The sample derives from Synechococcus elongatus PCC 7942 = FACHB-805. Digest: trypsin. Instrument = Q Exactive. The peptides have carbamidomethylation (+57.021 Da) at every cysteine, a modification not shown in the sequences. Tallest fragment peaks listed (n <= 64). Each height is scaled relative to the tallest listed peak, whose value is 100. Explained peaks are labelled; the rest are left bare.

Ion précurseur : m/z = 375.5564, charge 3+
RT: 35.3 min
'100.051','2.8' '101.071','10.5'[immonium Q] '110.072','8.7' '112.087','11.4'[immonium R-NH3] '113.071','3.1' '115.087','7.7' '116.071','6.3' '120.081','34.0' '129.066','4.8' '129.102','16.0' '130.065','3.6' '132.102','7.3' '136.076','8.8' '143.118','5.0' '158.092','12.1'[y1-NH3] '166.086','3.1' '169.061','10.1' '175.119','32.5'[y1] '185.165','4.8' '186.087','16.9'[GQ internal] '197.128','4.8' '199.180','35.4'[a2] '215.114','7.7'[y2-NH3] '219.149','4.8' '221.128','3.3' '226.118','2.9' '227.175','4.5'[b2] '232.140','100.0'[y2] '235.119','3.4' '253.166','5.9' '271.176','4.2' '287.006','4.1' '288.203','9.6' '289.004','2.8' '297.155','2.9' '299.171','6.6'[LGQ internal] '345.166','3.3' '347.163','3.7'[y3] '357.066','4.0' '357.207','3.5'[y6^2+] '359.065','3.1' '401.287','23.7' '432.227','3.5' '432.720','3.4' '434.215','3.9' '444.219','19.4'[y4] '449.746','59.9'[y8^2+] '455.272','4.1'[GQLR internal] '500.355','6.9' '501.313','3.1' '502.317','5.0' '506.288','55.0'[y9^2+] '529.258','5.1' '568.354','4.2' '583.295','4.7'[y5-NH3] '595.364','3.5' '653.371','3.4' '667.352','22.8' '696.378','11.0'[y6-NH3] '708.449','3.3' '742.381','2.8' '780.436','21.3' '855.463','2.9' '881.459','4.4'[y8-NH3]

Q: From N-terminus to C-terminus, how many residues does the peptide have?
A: Its length is 10 residues.

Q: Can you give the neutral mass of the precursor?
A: 1123.647 Da, calculated as (m/z − 1.00728) × 3.

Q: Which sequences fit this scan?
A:
#1 ILGQLRPDGR 99%